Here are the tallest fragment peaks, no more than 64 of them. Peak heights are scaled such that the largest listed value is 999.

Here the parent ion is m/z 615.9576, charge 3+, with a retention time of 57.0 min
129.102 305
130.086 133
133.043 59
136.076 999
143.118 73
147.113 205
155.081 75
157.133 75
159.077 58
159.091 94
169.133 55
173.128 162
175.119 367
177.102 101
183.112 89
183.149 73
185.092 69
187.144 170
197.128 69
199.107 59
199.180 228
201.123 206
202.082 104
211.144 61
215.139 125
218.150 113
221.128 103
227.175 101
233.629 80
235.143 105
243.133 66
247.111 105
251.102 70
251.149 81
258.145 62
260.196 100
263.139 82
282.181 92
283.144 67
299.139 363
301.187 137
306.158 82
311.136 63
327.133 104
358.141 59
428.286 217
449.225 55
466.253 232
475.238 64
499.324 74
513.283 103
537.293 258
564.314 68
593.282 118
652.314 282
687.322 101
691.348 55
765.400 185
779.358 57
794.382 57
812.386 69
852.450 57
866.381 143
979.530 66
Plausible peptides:
- VYIHPDSPASGETWMR (confidence 99%)
Modifications: none; Chemical formula: C82H120N22O25S; Monoisotopic mass: 1844.8516 Da; Precursor error: -0.3 ppm; Share of listed intensity explained: 27%; Backbone bonds with an ion: 8 of 15; Precursor neutral mass: 1844.851 Da; Order taken from the database: V1-Y2, I3-H4, P5-S7, P8-A9, G11-E12, T13-W14
Identified fragments:
175.12  y1 +R
306.16  y2 +M
593.28  y4 +TW
779.36  y6 +GE
866.38  y7 +S
263.14  b2 +VY
513.28  b4 +IH
812.39  b7 +PDS
794.38  b7-H2O
235.14  a2
136.08  immonium Y
159.09  immonium W

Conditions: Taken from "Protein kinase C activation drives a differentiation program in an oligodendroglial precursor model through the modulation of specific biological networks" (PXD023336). The biological source of the sample is Homo sapiens. Recorded for this sample: strain: MO3.13 oligodendroglial cell line; material: cells; treatment: untreated control; medium: DMEM high glucose with 10% FBS. Proteins were cut into peptides with trypsin. How were the spectra acquired? On Q Exactive, using HCD.